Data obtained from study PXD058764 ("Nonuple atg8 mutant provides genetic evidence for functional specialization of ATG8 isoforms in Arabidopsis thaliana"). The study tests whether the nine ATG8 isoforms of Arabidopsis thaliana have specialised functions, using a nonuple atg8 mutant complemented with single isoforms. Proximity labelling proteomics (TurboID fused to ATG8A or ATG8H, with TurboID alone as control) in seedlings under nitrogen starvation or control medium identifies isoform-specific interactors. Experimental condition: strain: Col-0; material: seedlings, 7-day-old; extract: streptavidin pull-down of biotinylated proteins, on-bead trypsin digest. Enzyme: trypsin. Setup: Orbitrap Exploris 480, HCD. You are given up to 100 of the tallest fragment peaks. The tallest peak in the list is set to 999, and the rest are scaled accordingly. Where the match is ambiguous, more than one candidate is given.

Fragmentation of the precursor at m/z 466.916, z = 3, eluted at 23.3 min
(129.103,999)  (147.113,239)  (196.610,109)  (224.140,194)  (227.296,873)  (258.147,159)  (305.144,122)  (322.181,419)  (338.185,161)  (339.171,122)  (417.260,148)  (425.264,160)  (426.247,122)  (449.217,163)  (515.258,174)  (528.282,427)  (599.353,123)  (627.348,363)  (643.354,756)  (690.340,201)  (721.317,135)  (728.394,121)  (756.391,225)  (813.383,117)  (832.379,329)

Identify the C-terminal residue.
Lysine, written K.

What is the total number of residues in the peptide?
The peptide has 11 residues.

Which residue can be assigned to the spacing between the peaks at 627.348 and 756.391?
Gap: 129.043 | Match: glutamate (E) | Residue mass: 129.043

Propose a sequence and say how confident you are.
IREEVEPENRK
Chance of being right: 0.99

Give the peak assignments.
y1-H2O 129.103; y5 643.354; b4 528.282; y5++ 322.181; b5 627.348; y1 147.113; b6 756.391; y3 417.260; a5 599.353; a6 728.394

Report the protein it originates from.
RAF-like serine/threonine-protein kinase 20 (RAF20, Q9SAJ2), residues 517 to 527 (not unique: other genes encoding it, 2).